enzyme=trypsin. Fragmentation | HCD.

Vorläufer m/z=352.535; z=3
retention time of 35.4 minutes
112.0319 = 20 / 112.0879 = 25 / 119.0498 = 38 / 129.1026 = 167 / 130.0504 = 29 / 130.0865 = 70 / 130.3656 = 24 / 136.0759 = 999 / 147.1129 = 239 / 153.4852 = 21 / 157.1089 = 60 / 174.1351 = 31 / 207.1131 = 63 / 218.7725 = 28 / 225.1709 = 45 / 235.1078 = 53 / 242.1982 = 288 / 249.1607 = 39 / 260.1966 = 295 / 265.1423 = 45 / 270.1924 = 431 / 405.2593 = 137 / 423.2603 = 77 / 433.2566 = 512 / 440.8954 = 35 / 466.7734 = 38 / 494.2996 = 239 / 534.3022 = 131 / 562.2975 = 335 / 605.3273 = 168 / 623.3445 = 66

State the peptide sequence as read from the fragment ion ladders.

Precursor m/z 352.535, charge 3+, neutral mass 1054.583 Da.

y-ion ladder, read starting at the C-terminus, from H2O plus a proton (19.018):
y1 147.1129: +128.0951 = K
y2 260.1966: +113.0837 = L/I
y3 423.2603: +163.0637 = Y
y4 494.2996: +71.0393 = A
y5 623.3445: +129.0449 = E
Between the last y ion and the whole peptide (MH+): 432.25 = residues not identified by this step

The b series goes from the N-terminus, and its starting value is a proton (1.007):
b2 270.1924: +269.1851 = a mass that would fit L/I + R
b3 433.2566: +163.0642 = Y
b4 562.2975: +129.0409 = E

Sequence with mass gaps: [269.1851]YEAYLK. Read L as L or I.

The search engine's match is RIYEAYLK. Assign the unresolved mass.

The gap of 269.1851 is RI, calculated 269.185.
Peptide mass: 1054.581 Da (calculated).

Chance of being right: 0.99
Peak identities: Imm-Y at 136.0759; b3 at 433.2566; b2 at 270.1924; b4 at 562.2975; y2 at 260.1966; a2 at 242.1982; y1 at 147.1129; y4 at 494.2996; y5-H2O at 605.3273; y1-H2O at 129.1026; a3 at 405.2593; a4 at 534.3022; y3 at 423.2603; y1-NH3 at 130.0865; y5 at 623.3445; int. AY-CO at 207.1131; int. AY at 235.1078; Imm-R-NH3 at 112.0879